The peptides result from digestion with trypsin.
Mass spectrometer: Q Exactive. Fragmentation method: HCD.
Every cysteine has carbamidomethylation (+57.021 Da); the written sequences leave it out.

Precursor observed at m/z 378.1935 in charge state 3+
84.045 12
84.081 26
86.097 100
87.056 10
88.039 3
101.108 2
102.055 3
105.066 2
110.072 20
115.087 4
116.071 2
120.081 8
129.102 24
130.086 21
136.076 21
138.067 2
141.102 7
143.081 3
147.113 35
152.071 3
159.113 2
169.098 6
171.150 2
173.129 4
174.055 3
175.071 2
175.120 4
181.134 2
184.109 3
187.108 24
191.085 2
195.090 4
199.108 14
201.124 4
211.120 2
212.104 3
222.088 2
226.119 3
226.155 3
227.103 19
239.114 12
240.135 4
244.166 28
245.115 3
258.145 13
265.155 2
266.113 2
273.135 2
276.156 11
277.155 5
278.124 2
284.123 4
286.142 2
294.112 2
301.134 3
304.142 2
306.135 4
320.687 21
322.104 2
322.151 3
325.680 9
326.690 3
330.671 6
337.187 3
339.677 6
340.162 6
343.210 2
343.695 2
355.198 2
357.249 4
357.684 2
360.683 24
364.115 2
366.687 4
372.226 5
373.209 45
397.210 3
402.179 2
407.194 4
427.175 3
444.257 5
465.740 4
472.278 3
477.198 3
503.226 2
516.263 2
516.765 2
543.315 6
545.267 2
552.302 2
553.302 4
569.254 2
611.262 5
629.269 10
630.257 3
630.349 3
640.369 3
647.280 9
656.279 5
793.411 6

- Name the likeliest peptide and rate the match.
  TTHYGSLPQ[+0.9840]K
Certainty: high, 99%
Also possible: n/a

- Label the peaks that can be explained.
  [(86.097, "imm L/I"), (373.209, "y3+"), (147.113, "y1+"), (84.081, "imm K-NH3"), (129.102, "y1-H2O+"), (187.108, "y3++"), (136.076, "imm Y"), (130.086, "y1-NH3+"), (110.072, "imm H"), (227.103, "int PQ[+0.9840]"), (199.108, "int PQ[+0.9840]-CO"), (258.145, "y2-H2O+"), (239.114, "int TH"), (276.156, "y2+"), (629.269, "b6-H2O+"), (647.280, "b6+"), (340.162, "b3+"), (793.411, "y7+"), (173.129, "int SL-CO"), (201.124, "int SL"), (465.740, "y8++"), (630.349, "y6+"), (322.151, "b3-H2O+"), (397.210, "y7++"), (516.765, "y9++ iso1"), (503.226, "b4+"), (402.179, "int THY"), (516.263, "y9++"), (211.120, "int TH-CO"), (355.198, "y3-H2O+"), (101.108, "imm K")]

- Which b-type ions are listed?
  b3, b4 and b6.

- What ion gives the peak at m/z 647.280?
  What appears at m/z 647.280 is b6+, namely the first 6 residues (TTHYGS), charge 1+.

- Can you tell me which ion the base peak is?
  mz=86.097; ion=imm L/I; description=the immonium ion of leucine or isoleucine